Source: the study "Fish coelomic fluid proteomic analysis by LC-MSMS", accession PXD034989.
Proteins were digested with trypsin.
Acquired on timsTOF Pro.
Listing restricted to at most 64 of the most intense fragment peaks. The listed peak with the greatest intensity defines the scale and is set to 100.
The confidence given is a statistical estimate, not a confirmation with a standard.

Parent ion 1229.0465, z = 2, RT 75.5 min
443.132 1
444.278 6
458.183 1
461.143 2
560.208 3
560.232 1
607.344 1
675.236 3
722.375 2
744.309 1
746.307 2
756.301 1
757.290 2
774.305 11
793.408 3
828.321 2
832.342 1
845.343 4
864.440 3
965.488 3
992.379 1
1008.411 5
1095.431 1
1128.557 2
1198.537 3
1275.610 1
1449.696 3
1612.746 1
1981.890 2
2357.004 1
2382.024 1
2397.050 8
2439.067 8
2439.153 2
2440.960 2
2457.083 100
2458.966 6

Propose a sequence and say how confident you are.
GC(+57.02)NEVDVAYSSFYTAADYPVTK 0.99

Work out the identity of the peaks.
443.132	b(4)-18
444.278	y(4)
458.183	int NEVD
461.143	b(4)
560.208	b(5)
607.344	y(5)
675.236	b(6)
722.375	y(6)
746.307	a(7)
756.301	b(7)-18
757.290	b(7)-17
774.305	b(7)
793.408	y(7)
828.321	b(8)-17
845.343	b(8)
864.440	y(8)
965.488	y(9)
1008.411	b(9)
1095.431	b(10)
1128.557	y(10)
1275.610	y(11)
1449.696	y(13)
1612.746	y(14)
2382.024	y(21)-18
2457.083	p

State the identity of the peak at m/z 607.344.
That peak, m/z 607.344, is y(5): the last 5 residues (YPVTK), charge 1+.